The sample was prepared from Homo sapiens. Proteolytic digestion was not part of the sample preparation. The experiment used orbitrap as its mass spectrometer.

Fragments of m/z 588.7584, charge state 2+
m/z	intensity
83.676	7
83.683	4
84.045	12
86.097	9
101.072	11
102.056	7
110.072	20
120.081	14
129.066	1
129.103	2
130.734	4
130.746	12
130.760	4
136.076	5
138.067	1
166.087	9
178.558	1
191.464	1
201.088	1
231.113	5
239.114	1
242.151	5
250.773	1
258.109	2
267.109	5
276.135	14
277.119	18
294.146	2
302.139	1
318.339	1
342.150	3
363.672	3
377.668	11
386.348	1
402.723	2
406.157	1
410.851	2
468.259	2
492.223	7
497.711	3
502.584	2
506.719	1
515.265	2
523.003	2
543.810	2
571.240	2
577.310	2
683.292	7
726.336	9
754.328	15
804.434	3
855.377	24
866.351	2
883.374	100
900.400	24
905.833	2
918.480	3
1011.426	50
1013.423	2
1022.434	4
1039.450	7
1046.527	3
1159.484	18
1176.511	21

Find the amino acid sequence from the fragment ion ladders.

The precursor at m/z 588.7584 with charge 2+ has a neutral mass of 1175.502 Da.

Here is the y series, read from the C-terminus and starting from water plus a proton (19.018):
y1 166.087: +147.069 = F
y2 294.146: +128.059 = Q
y? 1039.450: +745.304 = an unresolved gap
Step from the final y ion to the whole peptide (MH+): 137.06 = H

b series | from N-terminus | start H+ (1.007):
b2 267.109: +266.102 = a gap, perhaps E + H
b? 683.292: +416.183 = an unresolved gap
b? 754.328: +71.036 = A
b? 883.374: +129.046 = E
b? 1011.426: +128.052 = Q
Difference between MH+ less water and the last b ion: 147.07 = F

Joining the ladders at b 267.109 and y 1039.450: 129.04 = E

Reading, N- to C-terminus: HE(416.183 Da)AEQF (unresolved stretches are given as masses).

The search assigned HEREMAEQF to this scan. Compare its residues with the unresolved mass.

416.183: REM, 416.184 by calculation
Whole peptide: calculated 1175.503 Da, measured 1175.502.

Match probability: 99%
Assigned peaks: b7 (883.37), b8 (1011.43), a7 (855.38), prec (1176.51), immonium H (110.07), y2-NH3 (277.12), b6 (754.33), y2-H2O (276.14), immonium F (120.08), immonium E-H2O (84.05), immonium Q (101.07), b6++ (377.67), a6 (726.34), y1 (166.09), y8 (1039.45), immonium E (102.06), b5 (683.29), b2 (267.11), b8-NH3++ (497.71), b5++ (342.15), b7-NH3 (866.35), y2 (294.15), int EQ (258.11), y3-NH3 (406.16), a2 (239.11), int AE (201.09)